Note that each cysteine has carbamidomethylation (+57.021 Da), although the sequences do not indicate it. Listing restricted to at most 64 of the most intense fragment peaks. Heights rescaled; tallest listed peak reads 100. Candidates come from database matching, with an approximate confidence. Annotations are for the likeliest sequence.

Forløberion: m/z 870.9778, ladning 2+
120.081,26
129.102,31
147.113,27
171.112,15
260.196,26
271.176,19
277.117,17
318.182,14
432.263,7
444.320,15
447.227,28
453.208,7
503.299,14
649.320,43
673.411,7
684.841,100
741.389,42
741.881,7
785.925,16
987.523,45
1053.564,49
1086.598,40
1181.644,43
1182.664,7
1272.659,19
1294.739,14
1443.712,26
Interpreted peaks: imm. F = 120.08, y1-H2O = 129.10, y1 = 147.11, b2 = 171.11, y2 = 260.20, internal FE = 277.12, b3 = 318.18, y4 = 444.32, b4 = 447.23, b11++ = 649.32, b12++ = 684.84, b13++ = 741.39, y13++ = 785.93, y9 = 1053.56, y10 = 1181.64, y11 = 1294.74
Assignment: VAFELKEDDLHAILK
Confidence in the match: 0.99
Alternative assignments: none found
Mods: none
Formula: C80H129N19O24
Share of listed intensity explained: 72%
Bonds covered: 9 of 14
Source protein: DUF1456 family protein (PP_1190, Q88NL7)
Protein positions: 95-109
Protein's organism: Pseudomonas putida
Residues whose order the peaks leave open: V1-A2, E7-H11
Another precursor seems to contribute: AGGLGNGEVNAEGLAWVK, 2+, precursor 871.45. Ions: y3 = 432.26, y4 = 503.30, y9 = 987.52, y10 = 1086.60, y12 = 1272.66, y14 = 1443.71

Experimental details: In terms of species, the sample is from Pseudomonas putida KT2440. Recorded for this sample: strain: PaW85 (KT2440 isogenic); material: whole cells; genotype: wild type; medium: M9 glucose + casamino acids; time: mid-log phase. Protease: trypsin. Instrument | LTQ Orbitrap XL.